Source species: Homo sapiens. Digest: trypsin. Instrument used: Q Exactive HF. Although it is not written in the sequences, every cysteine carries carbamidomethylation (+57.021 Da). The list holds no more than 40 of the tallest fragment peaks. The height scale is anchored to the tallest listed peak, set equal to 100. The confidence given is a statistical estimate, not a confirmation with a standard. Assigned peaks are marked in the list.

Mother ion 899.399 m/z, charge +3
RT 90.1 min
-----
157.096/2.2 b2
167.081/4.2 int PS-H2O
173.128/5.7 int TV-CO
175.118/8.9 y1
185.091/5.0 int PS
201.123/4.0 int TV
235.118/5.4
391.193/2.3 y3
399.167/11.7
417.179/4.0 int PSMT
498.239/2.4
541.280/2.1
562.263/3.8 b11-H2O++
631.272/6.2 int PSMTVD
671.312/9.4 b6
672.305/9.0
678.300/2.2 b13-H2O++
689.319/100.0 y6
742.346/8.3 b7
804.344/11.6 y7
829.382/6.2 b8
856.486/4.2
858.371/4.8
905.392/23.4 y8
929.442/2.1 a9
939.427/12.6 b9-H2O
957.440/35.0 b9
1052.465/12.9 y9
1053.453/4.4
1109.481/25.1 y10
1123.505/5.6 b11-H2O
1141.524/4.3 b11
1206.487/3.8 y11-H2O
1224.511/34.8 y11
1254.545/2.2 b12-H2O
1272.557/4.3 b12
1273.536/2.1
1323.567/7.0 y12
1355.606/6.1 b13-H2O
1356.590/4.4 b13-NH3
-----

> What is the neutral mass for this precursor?
Evaluating 3 × (m/z − 1.00728) gives 2695.175 Da.

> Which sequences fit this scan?
VGETFHASQPSMTVDGFTDPSNSER
Confidence: very strong
Not ruled out: nothing close

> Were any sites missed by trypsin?
No missed sites.

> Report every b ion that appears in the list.
b2, b6, b7, b8, b9, b11 and b12.

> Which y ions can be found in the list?
y1, y3, y6, y7, y8, y9, y10, y11 and y12.